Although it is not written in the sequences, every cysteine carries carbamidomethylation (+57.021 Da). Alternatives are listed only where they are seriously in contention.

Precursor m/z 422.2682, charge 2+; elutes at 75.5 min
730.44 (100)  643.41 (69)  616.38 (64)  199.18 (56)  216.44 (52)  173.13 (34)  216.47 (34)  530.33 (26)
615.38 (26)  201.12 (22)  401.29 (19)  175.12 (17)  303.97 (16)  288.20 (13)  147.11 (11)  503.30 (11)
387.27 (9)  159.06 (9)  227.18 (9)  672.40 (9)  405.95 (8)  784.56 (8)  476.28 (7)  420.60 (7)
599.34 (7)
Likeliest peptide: ISLELLR
Est. probability: 95%
PTMs: none; Formula: C38H70N10O11; Mass error: -0.8 ppm; Observed mass: 842.522 Da; Order not fixed by the main ion series: none
Annotated peaks: 175.12 [y1], 288.20 [y2], 401.29 [y3], 530.33 [y4], 643.41 [y5], 730.44 [y6], 201.12 [b2], 173.13 [a2], 199.18 [int. LL-CO], 227.18 [int. LL]

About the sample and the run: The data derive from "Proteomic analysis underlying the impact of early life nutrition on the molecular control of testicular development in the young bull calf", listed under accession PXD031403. The origin of the sample is Bos taurus. For digestion, trypsin was used. Acquisition details: instrument Q Exactive, fragmentation HCD.